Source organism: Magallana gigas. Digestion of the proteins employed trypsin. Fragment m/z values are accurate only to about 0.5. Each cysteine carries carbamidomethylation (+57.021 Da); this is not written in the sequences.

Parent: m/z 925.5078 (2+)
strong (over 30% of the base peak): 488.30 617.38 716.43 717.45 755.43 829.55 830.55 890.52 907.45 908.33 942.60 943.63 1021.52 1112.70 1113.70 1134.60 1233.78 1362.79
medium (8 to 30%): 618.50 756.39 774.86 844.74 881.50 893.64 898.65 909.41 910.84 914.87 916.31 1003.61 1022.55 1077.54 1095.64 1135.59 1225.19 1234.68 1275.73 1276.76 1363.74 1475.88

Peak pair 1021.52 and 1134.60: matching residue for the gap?
Gap of 113.08 observed, consistent with residue mass 113.08 for leucine or isoleucine (L/I).

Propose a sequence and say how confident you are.
1. SDVWSYGILLVEIVTR (prob. 99%)

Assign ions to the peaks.
942.60,y8
908.33,b8
716.43,y6
829.55,y7
1112.70,y10
617.38,y5
1134.60,b10
1113.70,y10 13C
1021.52,b9
943.63,y8 13C
488.30,y4
1362.79,y12
717.45,y6 13C
1233.78,b11
830.55,y7 13C
909.41,b8 13C
1095.64,y10-NH3
1135.59,b10 13C
916.31,p-H2O++
1234.68,b11 13C
1003.61,b9-H2O
1275.73,y11
1363.74,y12 13C
1022.55,b9 13C
1276.76,y11 13C
774.86,y13++
618.50,y5 13C
1475.88,b13

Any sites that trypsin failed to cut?
No missed sites.

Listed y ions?
y4, y5, y6, y7, y8, y10, y11, y12 and y13.

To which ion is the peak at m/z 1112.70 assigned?
m/z 1112.70 corresponds to y10, i.e. the last 10 residues (GILLVEIVTR), charge 1+.